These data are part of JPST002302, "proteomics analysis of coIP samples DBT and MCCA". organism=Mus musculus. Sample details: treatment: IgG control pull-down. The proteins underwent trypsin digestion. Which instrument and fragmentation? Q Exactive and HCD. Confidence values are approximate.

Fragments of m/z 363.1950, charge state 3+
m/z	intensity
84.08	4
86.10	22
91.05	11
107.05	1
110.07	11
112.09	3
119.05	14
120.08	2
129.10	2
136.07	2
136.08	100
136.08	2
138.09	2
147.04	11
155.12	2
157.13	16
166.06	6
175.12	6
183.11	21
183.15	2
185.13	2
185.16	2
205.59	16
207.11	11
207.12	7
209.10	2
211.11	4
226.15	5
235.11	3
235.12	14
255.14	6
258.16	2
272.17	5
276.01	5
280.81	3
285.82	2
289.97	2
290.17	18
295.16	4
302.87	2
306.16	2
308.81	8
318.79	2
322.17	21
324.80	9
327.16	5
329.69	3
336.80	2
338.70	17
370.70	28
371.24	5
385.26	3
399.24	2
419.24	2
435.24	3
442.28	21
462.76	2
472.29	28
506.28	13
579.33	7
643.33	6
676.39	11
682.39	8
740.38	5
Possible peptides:
  YALPHAIM[+15.9949]R | 99%
Modified residues: oxidation on M8; Formula: C49H78N14O12S; Monoisotopic mass: 1086.5644 Da; Cleavages seen: 7 of 8
Annotated peaks: 136.08 is imm(Y) | 370.70 is y6++ | 86.10 is imm(L/I) | 322.17 is y5++ | 442.28 is y4-CH4SO+ | 290.17 is y5-CH4SO++ | 338.70 is y6-CH4SO++ | 157.13 is int. AL-CO | 235.12 is int. PH | 506.28 is y4+ | 110.07 is imm(H) | 207.11 is a2+ | 676.39 is y6-CH4SO+ | 579.33 is y5-CH4SO+ | 207.12 is int. PH-CO | 643.33 is y5+ | 175.12 is y1+ | 740.38 is y6+ | 371.24 is y3-CH4SO+ | 435.24 is y3+ | 112.09 is imm(R-NH3) | 235.11 is b2+ | 209.10 is int. HA | 185.13 is int. AL | 258.16 is y2-CH4SO+ | 306.16 is int. PHA | 419.24 is int. ALPH | 462.76 is y8++